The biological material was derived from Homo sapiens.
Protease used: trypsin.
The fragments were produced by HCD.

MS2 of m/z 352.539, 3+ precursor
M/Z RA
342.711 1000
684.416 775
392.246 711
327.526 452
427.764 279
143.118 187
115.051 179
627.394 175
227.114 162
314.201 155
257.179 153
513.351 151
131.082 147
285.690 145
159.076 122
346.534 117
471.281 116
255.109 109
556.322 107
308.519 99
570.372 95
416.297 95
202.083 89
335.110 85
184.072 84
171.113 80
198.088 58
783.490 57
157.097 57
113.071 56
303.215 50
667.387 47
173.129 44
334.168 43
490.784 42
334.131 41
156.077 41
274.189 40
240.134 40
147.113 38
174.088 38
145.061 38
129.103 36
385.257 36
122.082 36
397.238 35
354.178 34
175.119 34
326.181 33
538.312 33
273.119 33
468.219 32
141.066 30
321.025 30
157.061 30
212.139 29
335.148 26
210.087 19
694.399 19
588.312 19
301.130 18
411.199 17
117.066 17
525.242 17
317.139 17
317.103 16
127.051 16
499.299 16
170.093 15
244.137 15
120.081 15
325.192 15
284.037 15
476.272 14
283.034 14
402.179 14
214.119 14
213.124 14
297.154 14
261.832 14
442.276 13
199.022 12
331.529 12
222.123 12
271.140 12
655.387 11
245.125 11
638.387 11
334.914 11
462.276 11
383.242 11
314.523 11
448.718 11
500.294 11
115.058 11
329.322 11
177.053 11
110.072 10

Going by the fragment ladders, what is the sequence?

Precursor: m/z 352.539; charge: 3+; neutral mass: 1054.595 Da.

y ladder as read from the C-terminus, with water plus a proton (19.018) as the base:
y1 147.113: +128.095 = K
y2 303.215: +156.102 = R
y3 416.297: +113.082 = L/I
y4 513.351: +97.054 = P
y5 570.372: +57.021 = G
y6 627.394: +57.022 = G
y7 684.416: +57.022 = G
y8 783.490: +99.074 = V
The whole peptide (MH+) lies 272.11 above the last y ion, matching an open gap

The b series goes from the N-terminus, and its starting value is a proton (1.007):
b(n) 115.051: +114.044 = tentatively N, or G + G
b(n) 202.083: +87.032 = S
b(n) 273.119: +71.036 = A

So far the sequence reads [114.044 Da]SAVGGGPLRK, with masses in place of the unread parts. I and L are not distinguished.

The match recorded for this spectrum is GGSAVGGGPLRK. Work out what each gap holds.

114.044 = GG (calculated 114.043)
Total: 1054.588 Da calculated, 1054.595 Da from the precursor.

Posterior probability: 99%
Fragment assignments: 342.711 is y7++; 684.416 is y7+; 392.246 is y8++; 427.764 is y9++; 143.118 is AV-CO internal; 115.051 is b2+; 627.394 is y6+; 314.201 is y6++; 257.179 is y4++; 513.351 is y4+; 131.082 is SA-CO internal; 285.690 is y5++; 159.076 is SA internal; 346.534 is prec-H2O+++; 471.281 is y10++; 255.109 is b4-H2O+; 570.372 is y5+; 416.297 is y3+; 202.083 is b3+; 184.072 is b3-H2O+; 171.113 is AV internal; 783.490 is y8+; 157.097 is VG internal; 303.215 is y2+; 667.387 is y7-NH3+; 490.784 is y11-H2O++; 147.113 is y1+; 174.088 is a3+; 145.061 is GS internal; 129.103 is y1-H2O+; 354.178 is b5-H2O+; 273.119 is b4+; 468.219 is b7-H2O+; 141.066 is SA-H2O internal; 411.199 is b6-H2O+; 117.066 is GS-CO internal; 525.242 is b8-H2O+; 127.051 is GS-H2O internal; 214.119 is VGG internal; 271.140 is VGGG internal; 245.125 is a4+; 462.276 is y10-H2O++; 314.523 is y10+++